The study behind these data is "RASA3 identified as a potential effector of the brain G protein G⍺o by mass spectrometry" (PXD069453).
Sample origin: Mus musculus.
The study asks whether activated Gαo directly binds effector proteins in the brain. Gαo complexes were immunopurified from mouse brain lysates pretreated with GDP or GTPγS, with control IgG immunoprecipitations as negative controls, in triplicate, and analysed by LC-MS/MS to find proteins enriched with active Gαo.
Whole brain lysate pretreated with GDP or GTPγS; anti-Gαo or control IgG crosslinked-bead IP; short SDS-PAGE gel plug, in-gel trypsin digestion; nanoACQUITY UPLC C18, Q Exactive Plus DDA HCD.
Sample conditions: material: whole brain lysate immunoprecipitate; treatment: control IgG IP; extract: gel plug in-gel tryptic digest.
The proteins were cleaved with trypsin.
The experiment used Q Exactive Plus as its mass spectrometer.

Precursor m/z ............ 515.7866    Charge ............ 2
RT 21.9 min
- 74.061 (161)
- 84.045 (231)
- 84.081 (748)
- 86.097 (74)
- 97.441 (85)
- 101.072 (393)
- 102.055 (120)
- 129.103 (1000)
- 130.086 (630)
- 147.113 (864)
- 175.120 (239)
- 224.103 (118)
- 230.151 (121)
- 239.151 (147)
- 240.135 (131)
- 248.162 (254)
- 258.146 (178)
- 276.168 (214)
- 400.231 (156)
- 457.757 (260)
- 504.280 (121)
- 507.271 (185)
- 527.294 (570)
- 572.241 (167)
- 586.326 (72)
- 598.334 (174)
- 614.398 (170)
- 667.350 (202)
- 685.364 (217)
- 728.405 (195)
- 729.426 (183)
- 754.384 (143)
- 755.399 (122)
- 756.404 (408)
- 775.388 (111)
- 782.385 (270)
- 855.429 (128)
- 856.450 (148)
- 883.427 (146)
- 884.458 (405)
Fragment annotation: 147.11: y1 +K | 504.28: y5 | 775.39: y8 +GVN[+0.9840] | 527.29: b5 | 598.33: b6 +A | 685.36: b7 +S | 756.40: b8 +A | 884.46: b9 +Q | 129.10: y1-H2O | 130.09: y1-NH3 | 258.15: y2-NH3 | 239.15: b2-NH3 | 667.35: b7-H2O | 728.41: a8 | 507.27: parent-NH3++ | 84.05: Imm-Q-NH3 | 84.08: Imm-K-NH3 | 101.07: Imm-Q
Putative peptide: VRGVN[+0.9840]ASAQK
Match probability: 98%
Monoisotopic mass: 1029.5567 Da; Mass error: +1.9 ppm; Protein: Spectrin beta chain, non-erythrocytic 1 (Sptbn1, Q62261); Residues: 584-593; Protein's organism: Mus musculus; Residues the ladder does not order: V1-R2, G3-N5